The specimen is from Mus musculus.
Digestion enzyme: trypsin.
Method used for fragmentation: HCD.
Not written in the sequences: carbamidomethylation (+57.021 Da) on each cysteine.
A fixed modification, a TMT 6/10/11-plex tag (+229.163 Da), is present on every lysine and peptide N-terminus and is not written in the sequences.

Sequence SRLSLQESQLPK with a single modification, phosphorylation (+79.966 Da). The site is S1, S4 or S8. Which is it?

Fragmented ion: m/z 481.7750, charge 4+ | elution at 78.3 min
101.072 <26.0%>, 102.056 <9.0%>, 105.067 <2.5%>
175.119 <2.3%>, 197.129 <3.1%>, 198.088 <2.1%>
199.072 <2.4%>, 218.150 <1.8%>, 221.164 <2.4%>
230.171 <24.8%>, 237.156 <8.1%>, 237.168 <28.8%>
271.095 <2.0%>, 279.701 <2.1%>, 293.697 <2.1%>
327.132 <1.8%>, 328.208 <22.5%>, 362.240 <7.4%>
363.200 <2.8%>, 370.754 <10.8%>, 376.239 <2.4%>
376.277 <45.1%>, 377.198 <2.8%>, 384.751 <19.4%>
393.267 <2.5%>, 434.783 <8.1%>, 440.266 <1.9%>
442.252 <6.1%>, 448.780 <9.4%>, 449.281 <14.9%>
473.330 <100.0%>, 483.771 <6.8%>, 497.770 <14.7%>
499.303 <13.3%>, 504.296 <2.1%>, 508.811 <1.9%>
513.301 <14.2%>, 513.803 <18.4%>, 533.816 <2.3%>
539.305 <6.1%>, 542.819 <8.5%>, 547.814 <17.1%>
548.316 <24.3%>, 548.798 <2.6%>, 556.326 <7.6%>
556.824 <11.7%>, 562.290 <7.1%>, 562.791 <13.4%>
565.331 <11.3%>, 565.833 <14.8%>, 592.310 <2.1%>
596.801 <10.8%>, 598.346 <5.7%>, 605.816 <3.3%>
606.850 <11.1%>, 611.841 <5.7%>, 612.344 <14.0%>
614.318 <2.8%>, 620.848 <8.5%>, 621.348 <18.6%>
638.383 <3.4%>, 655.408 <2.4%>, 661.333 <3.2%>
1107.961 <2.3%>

S4 accounts for b2 2+ at 237.156 and b3 2+ at 293.697, which S1 cannot do. With the modification on S4 there is a fit to b4 2+ at 377.198, b6 2+ at 497.770 and b7 2+ at 562.290; with it on S8 there is not. Site: S4. Peptide: SRLS[+79.9663]LQESQLPK.

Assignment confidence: 98%
Assigned peaks:
y1 +K: 376.277
y2 +P: 473.330
y2 2+: 237.168
b2 2+ +SR: 237.156
b3 2+ +L: 293.697
b4 2+ +S[+79.9663]: 377.198
b6 2+ +LQ: 497.770
b7 2+ +E: 562.290
b4-H3PO4: 655.408
b4-H3PO4 2+: 328.208
b5-H3PO4 2+: 384.751
b6-H3PO4 2+: 448.780
b7-H3PO4 2+: 513.301
b8-H3PO4 2+: 556.824
b8-H2O 2+: 596.801
b9-H3PO4 2+: 620.848
immonium Q: 101.072
immonium E: 102.056
intact tag: 230.171